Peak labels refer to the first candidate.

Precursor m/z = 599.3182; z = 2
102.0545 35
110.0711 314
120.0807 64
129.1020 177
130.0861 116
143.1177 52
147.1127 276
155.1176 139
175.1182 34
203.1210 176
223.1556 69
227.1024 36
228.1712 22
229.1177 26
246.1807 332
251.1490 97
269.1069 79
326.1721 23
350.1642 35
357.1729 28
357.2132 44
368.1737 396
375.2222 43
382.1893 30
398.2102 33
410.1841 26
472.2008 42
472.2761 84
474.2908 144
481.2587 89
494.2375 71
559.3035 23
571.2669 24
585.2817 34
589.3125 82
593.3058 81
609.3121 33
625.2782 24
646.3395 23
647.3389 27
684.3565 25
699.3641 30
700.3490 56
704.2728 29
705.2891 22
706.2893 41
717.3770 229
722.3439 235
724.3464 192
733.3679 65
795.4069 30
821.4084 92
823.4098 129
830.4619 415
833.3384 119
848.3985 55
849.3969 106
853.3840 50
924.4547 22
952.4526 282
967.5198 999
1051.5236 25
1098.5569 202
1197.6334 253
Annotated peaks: 967.5198 is y8, 830.4619 is y7, 368.1737 is b3, 246.1807 is y2, 110.0711 is immonium H, 952.4526 is b8, 147.1127 is y1, 1197.6334 is precursor, 717.3770 is y6, 1098.5569 is y9, 724.3464 is b6, 129.1020 is y1-H2O, 203.1210 is a2, 474.2908 is y4, 823.4098 is b7, 130.0861 is y1-NH3, 251.1490 is int. HL, 481.2587 is b4, 589.3125 is y5, 269.1069 is int. MH, 494.2375 is int. HLQD, 223.1556 is int. HL-CO, 700.3490 is y6-NH3, 357.2132 is y3-H2O, 375.2222 is y3, 472.2008 is int. QDVE, 102.0545 is immonium E, 350.1642 is b3-H2O, 609.3121 is b5, 699.3641 is y6-H2O, 382.1893 is int. MHL, 357.1729 is int. LQD, 229.1177 is int. VE, 1051.5236 is b9, 924.4547 is a8, 228.1712 is y2-H2O
Shortlist: {"VMHLQDVEVK": "very strong, 99%"}
Molecular formula: C52H88N14O16S; Calculated monoisotopic mass: 1196.6223 Da; Intensity explained: 78%; Backbone bonds with an ion: 9 of 9; Order not shown by the fragments: none

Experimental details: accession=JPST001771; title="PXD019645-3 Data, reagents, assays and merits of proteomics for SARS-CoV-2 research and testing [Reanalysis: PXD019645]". Sample conditions: material: cells. enzyme=trypsin. MS instrument: Orbitrap Fusion Lumos.